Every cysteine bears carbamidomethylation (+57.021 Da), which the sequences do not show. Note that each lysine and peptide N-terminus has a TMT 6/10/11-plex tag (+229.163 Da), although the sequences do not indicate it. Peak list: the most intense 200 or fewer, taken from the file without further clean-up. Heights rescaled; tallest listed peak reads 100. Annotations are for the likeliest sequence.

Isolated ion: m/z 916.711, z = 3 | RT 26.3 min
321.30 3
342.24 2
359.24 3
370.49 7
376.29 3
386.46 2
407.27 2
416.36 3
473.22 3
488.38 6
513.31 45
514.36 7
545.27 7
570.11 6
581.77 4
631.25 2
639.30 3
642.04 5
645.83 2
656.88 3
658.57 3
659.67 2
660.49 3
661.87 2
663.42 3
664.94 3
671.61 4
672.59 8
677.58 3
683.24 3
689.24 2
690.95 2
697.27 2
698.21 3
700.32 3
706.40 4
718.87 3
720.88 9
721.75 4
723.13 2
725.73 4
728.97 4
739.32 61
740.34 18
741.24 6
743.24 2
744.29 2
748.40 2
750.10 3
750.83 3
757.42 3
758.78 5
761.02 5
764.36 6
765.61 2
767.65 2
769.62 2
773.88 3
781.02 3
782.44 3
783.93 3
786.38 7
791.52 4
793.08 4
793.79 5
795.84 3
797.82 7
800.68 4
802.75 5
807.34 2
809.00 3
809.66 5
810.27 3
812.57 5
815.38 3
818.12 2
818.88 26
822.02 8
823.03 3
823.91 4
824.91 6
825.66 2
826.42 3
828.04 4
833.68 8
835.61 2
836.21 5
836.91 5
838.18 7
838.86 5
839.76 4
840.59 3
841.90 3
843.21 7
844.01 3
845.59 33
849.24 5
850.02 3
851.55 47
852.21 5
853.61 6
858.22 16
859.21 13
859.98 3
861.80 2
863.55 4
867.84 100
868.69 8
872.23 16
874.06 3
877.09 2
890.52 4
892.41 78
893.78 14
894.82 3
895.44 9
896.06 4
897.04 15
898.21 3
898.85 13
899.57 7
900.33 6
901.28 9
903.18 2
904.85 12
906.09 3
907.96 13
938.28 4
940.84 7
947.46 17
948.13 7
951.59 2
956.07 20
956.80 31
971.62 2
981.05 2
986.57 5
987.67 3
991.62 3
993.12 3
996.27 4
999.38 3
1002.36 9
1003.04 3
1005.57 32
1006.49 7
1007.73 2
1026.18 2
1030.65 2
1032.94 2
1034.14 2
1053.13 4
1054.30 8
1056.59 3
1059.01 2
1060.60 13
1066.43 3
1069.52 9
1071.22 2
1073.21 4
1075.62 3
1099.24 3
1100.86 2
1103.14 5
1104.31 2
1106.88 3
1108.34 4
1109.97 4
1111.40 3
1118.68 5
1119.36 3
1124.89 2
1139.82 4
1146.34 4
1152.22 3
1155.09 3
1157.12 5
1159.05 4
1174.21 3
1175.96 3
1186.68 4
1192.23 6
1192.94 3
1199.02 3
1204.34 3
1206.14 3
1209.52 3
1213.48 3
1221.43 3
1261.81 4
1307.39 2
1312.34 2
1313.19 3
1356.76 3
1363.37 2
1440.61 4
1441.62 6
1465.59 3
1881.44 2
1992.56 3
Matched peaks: y5+ (513.31), y11+ (1221.43), y18++ (956.80), b1+ (359.24), b3+ (545.27), b12+ (1440.61), b12++ (720.88), y18-H3PO4++ (907.96), b8-H3PO4+ (1002.36), b19-H3PO4++ (1069.52), y7+ or b5+ (739.32), y19++ or b17++ (1005.57), y5+ 13C (514.36)
Leading candidate: EEGPPPPS[Phospho]PDGASS[Phospho]DAEPEPPSGR - 85%; or EEGPPPPS[Phospho]PDGAS[Phospho]SDAEPEPPSGR - 15%
Too few site-determining ions to place the modification firmly.
Modifications: phosphorylation on S8 and phosphorylation on S14 | Formula: C106[13C]4H169N28[15N]O49P2 | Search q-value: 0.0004 | Protein: Structural maintenance of chromosomes protein 4 (SMC4, Q9NTJ3) | Residues: 15-38 | Observed mass: 2747.111 Da

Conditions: The sample was obtained from Homo sapiens. The sample: strain: HEK293T; material: cells; extract: phosphopeptide enrichment (Fe-NTA); fraction: 3. Proteolysis: trypsin. The mass spectrometer used was Orbitrap Fusion Lumos, with CID as the fragmentation method. Expect fragment mass errors of up to 0.5 m/z.